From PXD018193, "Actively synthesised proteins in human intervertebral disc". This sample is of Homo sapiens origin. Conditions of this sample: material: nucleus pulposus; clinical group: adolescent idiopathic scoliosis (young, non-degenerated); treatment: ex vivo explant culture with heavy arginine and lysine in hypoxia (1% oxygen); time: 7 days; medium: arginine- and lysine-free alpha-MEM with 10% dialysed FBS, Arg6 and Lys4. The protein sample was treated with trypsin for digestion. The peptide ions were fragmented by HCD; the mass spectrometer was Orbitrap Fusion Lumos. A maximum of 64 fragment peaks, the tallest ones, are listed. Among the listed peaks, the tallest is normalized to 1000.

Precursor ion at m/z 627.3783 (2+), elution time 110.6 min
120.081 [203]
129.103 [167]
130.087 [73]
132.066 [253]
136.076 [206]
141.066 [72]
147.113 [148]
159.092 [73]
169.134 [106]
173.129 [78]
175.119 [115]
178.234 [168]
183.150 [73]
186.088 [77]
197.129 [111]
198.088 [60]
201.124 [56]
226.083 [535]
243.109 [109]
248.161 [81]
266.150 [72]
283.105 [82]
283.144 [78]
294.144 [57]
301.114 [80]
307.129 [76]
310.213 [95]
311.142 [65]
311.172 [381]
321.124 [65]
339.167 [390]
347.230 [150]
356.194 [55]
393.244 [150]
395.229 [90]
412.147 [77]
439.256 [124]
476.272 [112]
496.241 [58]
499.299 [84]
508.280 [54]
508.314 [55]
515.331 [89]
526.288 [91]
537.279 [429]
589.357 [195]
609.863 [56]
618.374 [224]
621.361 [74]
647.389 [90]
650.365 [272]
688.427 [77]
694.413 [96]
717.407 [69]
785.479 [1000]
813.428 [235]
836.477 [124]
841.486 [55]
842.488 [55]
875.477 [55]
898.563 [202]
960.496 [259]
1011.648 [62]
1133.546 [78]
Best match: (cam)-QGLLPVLESLK
Match confidence: fair
Other possibilities: none close
Observed mass: 1252.742 Da
Peak labels:
mz,ion
147.113,y1
347.230,y3
476.272,y4
589.357,y5
688.427,y6
785.479,y7
393.244,y7++
898.563,y8
1011.648,y9
186.088,b1
243.109,b2
356.194,b3
129.103,y1-H2O
130.087,y1-NH3
226.083,b2-NH3
339.167,b3-NH3
647.389,b6-H2O
618.374,precursor-H2O++
169.134,internal PV-CO
173.129,internal SL-CO
197.129,internal PV
201.124,internal SL
310.213,internal LPV
439.256,internal PVLE
526.288,internal PVLES